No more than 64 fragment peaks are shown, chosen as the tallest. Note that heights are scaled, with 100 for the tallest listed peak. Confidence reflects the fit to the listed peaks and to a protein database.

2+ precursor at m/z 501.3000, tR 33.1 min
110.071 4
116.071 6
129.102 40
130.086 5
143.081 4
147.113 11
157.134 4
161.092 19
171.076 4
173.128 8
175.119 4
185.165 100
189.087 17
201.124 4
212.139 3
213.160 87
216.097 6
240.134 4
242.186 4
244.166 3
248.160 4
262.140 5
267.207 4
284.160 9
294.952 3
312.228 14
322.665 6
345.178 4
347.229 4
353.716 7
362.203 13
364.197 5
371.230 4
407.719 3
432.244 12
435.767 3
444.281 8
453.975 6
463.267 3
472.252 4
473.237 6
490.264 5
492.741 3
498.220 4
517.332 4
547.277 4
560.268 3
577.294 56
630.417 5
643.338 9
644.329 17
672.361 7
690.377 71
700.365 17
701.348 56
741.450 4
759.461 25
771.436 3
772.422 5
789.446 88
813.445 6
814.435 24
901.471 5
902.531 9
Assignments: y1-H2O+ = 129.102 | y1-NH3+ = 130.086 | y1+ = 147.113 | int(LS-CO) = 173.128 | a2+ = 185.165 | int(LS) = 201.124 | b2+ = 213.160 | int(SQ) = 216.097 | y2+ = 248.160 | b3+ = 312.228 | y3-NH3+ = 345.178 | y3+ = 362.203 | y4-H2O+ = 472.252 | y4-NH3+ = 473.237 | y4+ = 490.264 | y5-NH3+ = 560.268 | y5+ = 577.294 | y6-H2O+ = 672.361 | y6+ = 690.377 | y7-H2O+ = 771.436 | y7-NH3+ = 772.422 | y7+ = 789.446 | y8+ = 902.531
Proposed peptide: VLVLSQNTK (prob. 0.90)
Error: -6.2 ppm | Intensity explained: 62% | Protein match: T-complex protein 1 subunit gamma (CCT3, P49368) | Residues: 7-15 | Residues the ladder does not order: none
Looks chimeric with: IKEIAVTVK/2 at m/z 500.82, with b2+ = 242.186 | y3+ = 347.229 | b3+ = 371.230 | y5+ = 517.332 | y6+ = 630.417 | y7+ = 759.461

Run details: The sample was sourced from Homo sapiens. The technique used to fragment the peptides was HCD.